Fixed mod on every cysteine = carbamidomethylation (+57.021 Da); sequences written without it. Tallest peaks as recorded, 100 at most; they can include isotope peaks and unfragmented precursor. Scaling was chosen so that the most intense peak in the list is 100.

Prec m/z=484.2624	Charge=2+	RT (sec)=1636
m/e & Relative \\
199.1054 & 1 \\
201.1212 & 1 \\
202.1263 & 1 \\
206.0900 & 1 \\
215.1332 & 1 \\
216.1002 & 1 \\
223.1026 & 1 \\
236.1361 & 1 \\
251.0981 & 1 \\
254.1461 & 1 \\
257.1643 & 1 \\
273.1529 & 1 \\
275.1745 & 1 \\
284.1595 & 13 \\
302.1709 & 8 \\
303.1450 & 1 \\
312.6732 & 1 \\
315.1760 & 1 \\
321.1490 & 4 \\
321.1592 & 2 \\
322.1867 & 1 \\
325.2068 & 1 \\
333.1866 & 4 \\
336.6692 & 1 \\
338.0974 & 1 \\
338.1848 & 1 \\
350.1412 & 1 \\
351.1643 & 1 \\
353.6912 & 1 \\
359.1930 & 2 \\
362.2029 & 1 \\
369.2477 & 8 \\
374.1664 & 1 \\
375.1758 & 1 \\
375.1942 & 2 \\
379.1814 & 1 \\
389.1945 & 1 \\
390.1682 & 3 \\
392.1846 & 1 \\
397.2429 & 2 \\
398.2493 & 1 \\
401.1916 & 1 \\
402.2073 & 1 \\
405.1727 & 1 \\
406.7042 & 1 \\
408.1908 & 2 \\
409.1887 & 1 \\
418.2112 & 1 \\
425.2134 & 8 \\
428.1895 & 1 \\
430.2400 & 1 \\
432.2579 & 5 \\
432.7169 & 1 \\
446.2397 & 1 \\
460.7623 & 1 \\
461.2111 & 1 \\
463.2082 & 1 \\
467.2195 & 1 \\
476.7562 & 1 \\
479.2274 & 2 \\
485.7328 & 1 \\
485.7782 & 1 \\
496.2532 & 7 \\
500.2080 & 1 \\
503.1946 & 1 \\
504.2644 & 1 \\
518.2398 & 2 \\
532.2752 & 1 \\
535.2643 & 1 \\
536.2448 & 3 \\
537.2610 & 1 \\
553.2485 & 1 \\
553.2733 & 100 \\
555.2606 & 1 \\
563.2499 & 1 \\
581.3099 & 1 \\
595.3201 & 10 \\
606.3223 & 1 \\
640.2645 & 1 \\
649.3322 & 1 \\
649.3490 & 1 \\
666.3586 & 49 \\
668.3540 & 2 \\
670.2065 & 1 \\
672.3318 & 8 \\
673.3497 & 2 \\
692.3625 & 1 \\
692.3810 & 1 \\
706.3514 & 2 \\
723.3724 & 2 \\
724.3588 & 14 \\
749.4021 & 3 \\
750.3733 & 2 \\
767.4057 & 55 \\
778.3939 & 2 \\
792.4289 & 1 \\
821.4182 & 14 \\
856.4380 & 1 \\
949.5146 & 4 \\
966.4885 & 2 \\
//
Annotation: [(201.1212, "b2"), (216.1002, "GAS internal"), (284.1595, "b3-H2O"), (302.1709, "b3"), (321.1592, "y2-NH3"), (338.1848, "y2"), (397.2429, "b4-H2O"), (408.1908, "y3-NH3"), (425.2134, "y3"), (479.2274, "y4-NH3"), (496.2532, "y4"), (535.2643, "y5-H2O"), (536.2448, "y5-NH3"), (553.2733, "y5"), (649.3322, "y6-NH3"), (666.3586, "y6"), (749.4021, "y7-H2O"), (750.3733, "y7-NH3"), (767.4057, "y7")]
Proposed sequence: SLTIGASYR (confidence 0.99)
Elemental formula: C42H70N12O14
Precursor mass error: -3.3 ppm
Explained intensity: 65%
Cleavages seen: 6 of 8
Protein: Long-chain fatty acid transport protein (CCNA_02179, A0A0H3CA13)
Protein positions: 231-239
Residues the ladder does not order: S1-L2, Y8-R9
Likely also present: FPEYVSAR, 2+, precursor 484.74. Ions: y3 333.1866, y4 432.2579, y5 595.3201, y6 724.3588, y7 821.4182

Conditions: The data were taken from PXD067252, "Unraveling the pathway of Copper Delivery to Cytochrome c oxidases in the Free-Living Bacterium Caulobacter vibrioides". Source species: Caulobacter vibrioides NA1000. The sample: strain: NA1000; material: whole cells. Proteolytic enzyme: trypsin. The experiment used timsTOF Pro as its mass spectrometer.